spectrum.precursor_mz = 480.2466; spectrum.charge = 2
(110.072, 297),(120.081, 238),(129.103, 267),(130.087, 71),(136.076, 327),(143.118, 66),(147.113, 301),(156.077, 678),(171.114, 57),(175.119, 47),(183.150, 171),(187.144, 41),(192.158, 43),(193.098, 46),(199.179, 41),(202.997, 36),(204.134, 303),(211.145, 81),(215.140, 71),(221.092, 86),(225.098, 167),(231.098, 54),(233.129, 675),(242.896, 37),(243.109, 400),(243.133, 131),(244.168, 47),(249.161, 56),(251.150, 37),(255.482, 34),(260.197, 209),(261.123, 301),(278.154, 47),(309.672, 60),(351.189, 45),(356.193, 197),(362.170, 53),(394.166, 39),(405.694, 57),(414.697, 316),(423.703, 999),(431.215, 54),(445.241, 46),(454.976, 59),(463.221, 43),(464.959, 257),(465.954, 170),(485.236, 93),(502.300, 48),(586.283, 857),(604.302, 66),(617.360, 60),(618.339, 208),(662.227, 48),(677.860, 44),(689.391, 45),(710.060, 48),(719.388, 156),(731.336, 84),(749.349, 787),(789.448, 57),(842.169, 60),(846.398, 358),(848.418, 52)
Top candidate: IPYTELSH [99%]
PTMs: none; Molecular formula: C44H66N10O14; Calculated mass: 958.4760 Da; Cleavages seen: 7 of 7; Protein match: Histone acetyltransferase KAT2A (KAT2A, Q92830); Order not shown by the fragments: none
Marked peaks:
imm H	110.072
imm Y	136.076
y1+	156.077
a2+	183.150
b2+	211.145
internal EL-CO	215.140
y2-H2O+	225.098
internal TE	231.098
internal PY-CO	233.129
y2+	243.109
internal EL	243.133
internal PY	261.123
y3+	356.193
internal PYT	362.170
y7-H2O++	414.697
y7++	423.703
internal TELS	431.215
y4+	485.236
y5+	586.283
b5+	604.302
y6-H2O+	731.336
y6+	749.349
y7+	846.398

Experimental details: Taxon: Homo sapiens. Ion dissociation was performed by HCD.